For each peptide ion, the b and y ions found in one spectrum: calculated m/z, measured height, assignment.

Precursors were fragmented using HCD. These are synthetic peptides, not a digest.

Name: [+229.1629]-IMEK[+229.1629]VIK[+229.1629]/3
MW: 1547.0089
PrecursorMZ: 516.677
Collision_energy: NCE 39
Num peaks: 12
343.254 579 b1
376.276 729 y1
473.347 470 y4^2+
474.295 200 b2
480.801 320 b4^2+
489.360 509 y2
530.335 480 b5^2+
537.868 300 y5^2+
586.878 320 b6^2+
588.428 270 y3
603.388 999 y6^2+
1059.664 20 b5

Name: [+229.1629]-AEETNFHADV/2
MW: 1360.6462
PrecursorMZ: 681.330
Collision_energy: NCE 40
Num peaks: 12
118.086 10 y1
233.113 20 y2
301.207 130 b1
430.250 200 b2
441.209 70 y4
529.759 50 b7^2+
559.292 300 b3
565.277 10 b8^2+
622.791 20 b9^2+
660.340 310 b4
774.383 999 b5
921.452 340 b6

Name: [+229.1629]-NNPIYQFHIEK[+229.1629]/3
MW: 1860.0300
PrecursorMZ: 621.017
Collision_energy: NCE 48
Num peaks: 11
344.213 180 b1
376.276 240 y1
458.256 999 b2
505.318 360 y2
555.309 180 b3
618.402 190 y3
668.393 320 b4
755.461 30 y4
831.456 110 b5
902.530 20 y5
959.515 60 b6

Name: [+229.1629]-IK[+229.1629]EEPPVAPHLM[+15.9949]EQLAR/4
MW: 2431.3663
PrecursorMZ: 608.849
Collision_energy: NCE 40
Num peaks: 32
175.119 180 y1
246.156 30 y2
343.254 40 b1
350.760 60 b2^2+
359.240 30 y3
415.281 220 b3^2+
479.802 959 b4^2+
487.299 120 y4
507.263 60 y8^2+
519.645 80 b10^3+
528.329 999 b5^2+
555.790 50 y9^2+
557.340 10 b11^3+
576.855 200 b6^2+
606.351 20 b12^3+
616.341 170 y5
626.389 709 b7^2+
649.366 10 b13^3+
661.908 749 b8^2+
689.369 10 y12^2+
700.512 10 b2
710.434 10 b9^2+
737.895 10 y13^2+
763.377 70 y6
778.964 20 b10^2+
829.555 20 b3
876.461 80 y7
958.597 140 b4
1013.520 30 y8
1055.650 10 b5
1110.572 30 y9
1322.808 20 b8

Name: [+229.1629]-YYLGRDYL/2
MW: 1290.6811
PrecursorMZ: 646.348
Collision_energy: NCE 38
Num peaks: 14
132.102 148 y1
295.165 166 y2
393.234 611 b1
410.192 55 y3
441.755 333 b5^2+
499.269 999 b6^2+
556.297 574 b2
566.293 92 y4
580.801 296 b7^2+
623.315 166 y5
669.381 481 b3
726.402 278 b4
736.399 204 y6
899.462 426 y7

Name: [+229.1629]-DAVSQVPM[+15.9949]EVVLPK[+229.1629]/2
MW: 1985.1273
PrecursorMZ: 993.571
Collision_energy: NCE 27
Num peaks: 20
345.197 60 b1
376.276 40 y1
416.234 70 b2
473.328 999 y2
515.303 200 b3
579.344 30 y8^2+
586.413 240 y3
602.335 60 b4
685.481 80 y4
730.393 230 b5
784.549 40 y5
829.462 729 b6
913.592 20 y6
1157.680 240 y8
1202.592 20 b9
1256.749 20 y9
1301.661 20 b10
1400.729 40 b11
1471.839 20 y11
1513.813 70 b12

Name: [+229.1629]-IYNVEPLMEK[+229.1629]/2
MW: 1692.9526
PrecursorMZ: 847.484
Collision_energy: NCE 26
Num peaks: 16
343.254 689 b1
376.276 539 y1
505.318 180 y2
506.318 280 b2
620.361 250 b3
636.359 140 y3
719.429 390 b4
846.496 999 y5
848.472 909 b5
975.538 480 y6
1058.608 100 b7
1074.607 150 y7
1188.650 200 y8
1189.649 150 b8
1318.691 250 b9
1351.713 480 y9

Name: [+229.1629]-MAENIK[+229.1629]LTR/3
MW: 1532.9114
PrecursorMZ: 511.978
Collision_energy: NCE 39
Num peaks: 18
175.119 859 y1
276.167 90 y2
361.211 230 b1
373.758 50 y4^2+
389.251 80 y3
430.300 70 y5^2+
432.248 250 b2
487.321 270 y6^2+
551.843 80 y7^2+
561.290 380 b3
573.341 999 b6^2+
587.361 350 y8^2+
629.883 440 b7^2+
675.333 500 b4
680.407 509 b8^2+
746.509 50 y4
788.417 100 b5
1173.715 40 y8

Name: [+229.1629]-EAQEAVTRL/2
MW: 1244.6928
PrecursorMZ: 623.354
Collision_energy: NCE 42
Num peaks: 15
132.102 30 y1
288.203 110 y2
359.213 619 b1
389.251 110 y3
430.250 380 b2
488.319 60 y4
557.806 190 b8^2+
558.308 679 b3
559.356 360 y5
687.351 999 b4
758.388 959 b5
816.457 90 y7
857.457 310 b6
887.495 350 y8
958.504 130 b7

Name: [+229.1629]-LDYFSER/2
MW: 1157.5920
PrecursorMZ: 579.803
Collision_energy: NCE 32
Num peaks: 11
175.119 999 y1
304.162 40 y2
343.254 130 b1
391.194 50 y3
458.281 689 b2
621.345 410 b3
701.325 779 y5
768.413 360 b4
816.352 240 y6
855.445 240 b5
984.488 360 b6

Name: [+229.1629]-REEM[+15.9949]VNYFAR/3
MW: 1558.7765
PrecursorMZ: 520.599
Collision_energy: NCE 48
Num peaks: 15
175.119 999 y1
193.639 260 b1^2+
246.156 250 y2
258.161 190 b2^2+
322.682 679 b3^2+
386.271 60 b1
393.224 300 y3
396.200 90 b4^2+
445.734 20 b5^2+
502.755 150 b6^2+
515.314 30 b2
556.288 280 y4
644.357 110 b3
670.331 370 y5
769.399 110 y6

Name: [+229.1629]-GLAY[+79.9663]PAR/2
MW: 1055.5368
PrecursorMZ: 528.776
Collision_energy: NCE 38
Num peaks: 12
175.119 999 y1
246.156 30 y2
287.192 180 b1
343.209 180 y3
400.276 260 b2
471.313 589 b3
586.238 50 y4
657.276 110 y5
714.343 699 b4
770.360 70 y6
811.395 40 b5
882.432 270 b6

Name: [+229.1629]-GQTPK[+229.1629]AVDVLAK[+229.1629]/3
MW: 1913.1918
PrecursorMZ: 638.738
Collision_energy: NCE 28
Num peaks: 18
287.192 20 b1
376.276 60 y1
415.250 20 b2
447.313 120 y2
485.808 50 b5^2+
516.298 40 b3
521.326 110 b6^2+
560.397 80 y3
570.861 200 b7^2+
628.374 999 b8^2+
659.465 390 y4
677.908 170 b9^2+
699.958 100 y9^2+
734.450 140 b10^2+
750.482 30 y10^2+
769.969 70 b11^2+
774.492 90 y5
873.561 30 y6